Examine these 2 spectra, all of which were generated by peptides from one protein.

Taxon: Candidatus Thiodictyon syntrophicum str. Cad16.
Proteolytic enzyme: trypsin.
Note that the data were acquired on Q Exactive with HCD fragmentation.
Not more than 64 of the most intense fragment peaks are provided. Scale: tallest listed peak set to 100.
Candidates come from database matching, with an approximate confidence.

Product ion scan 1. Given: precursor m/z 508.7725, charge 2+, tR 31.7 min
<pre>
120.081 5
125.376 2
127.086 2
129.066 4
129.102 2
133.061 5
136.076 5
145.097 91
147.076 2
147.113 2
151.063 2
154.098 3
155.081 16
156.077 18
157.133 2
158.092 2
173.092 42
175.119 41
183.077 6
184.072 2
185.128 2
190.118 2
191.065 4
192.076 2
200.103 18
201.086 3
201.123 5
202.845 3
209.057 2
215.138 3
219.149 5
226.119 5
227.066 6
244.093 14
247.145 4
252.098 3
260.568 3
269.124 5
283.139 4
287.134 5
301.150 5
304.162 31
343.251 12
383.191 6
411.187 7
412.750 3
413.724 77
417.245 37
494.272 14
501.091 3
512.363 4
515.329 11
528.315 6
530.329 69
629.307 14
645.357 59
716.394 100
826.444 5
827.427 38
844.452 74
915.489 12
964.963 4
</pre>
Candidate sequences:
- TAQADLLER | 0.99
Labelled peaks: a2 = 145.097, b2-H2O = 155.081, y1-NH3 = 158.092, b2 = 173.092, y1 = 175.119, internal-AQ = 200.103, b3-H2O = 283.139, y2-NH3 = 287.134, b3 = 301.150, y2 = 304.162, y7-H2O^2 = 413.724, y3 = 417.245, y4 = 530.329, y5 = 645.357, y6 = 716.394, y7-H2O = 826.444, y7-NH3 = 827.427, y7 = 844.452, y8 = 915.489

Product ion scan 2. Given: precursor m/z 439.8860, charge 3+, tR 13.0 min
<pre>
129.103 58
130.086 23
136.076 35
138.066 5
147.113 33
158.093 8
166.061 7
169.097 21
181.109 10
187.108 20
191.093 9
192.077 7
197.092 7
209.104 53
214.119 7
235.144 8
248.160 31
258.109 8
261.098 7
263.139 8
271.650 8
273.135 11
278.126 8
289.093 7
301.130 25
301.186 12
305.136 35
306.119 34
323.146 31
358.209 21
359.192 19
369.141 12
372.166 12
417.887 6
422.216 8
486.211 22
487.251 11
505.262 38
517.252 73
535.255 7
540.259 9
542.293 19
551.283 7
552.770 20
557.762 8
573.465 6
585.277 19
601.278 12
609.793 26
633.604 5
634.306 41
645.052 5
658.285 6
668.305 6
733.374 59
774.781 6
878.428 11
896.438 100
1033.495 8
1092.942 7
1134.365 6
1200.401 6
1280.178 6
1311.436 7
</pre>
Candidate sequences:
- VNAHYVEEQTK | 0.99
Labelled peaks: y1-H2O = 129.103, y1-NH3 = 130.086, Y immonium = 136.076, y1 = 147.113, internal-AH-CO = 181.109, b2-NH3 = 197.092, internal-AH = 209.104, b2 = 214.119, internal-YV-CO = 235.144, y2 = 248.160, internal-EQ = 258.109, internal-YV = 263.139, internal-HY-CO = 273.135, internal-HY = 301.130, internal-NAH = 323.146, y3-H2O = 358.209, y3-NH3 = 359.192, internal-AHY = 372.166, b4 = 422.216, internal-NAHY = 486.211, y4-H2O = 487.251, y4 = 505.262, y8^2 = 517.252, y9^2 = 552.770, b5 = 585.277, y10-NH3^2 = 601.278, y10^2 = 609.793, y5 = 634.306, y6 = 733.374, y7-H2O = 878.428, y7 = 896.438, y8 = 1033.495

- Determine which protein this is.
  ATP synthase subunit alpha (atpA, A0A2K8UG47).

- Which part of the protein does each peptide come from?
  VNAHYVEEQTK (309-319), TAQADLLER (482-490).

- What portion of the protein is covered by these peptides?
  In residues: 20 of 518, or 4%.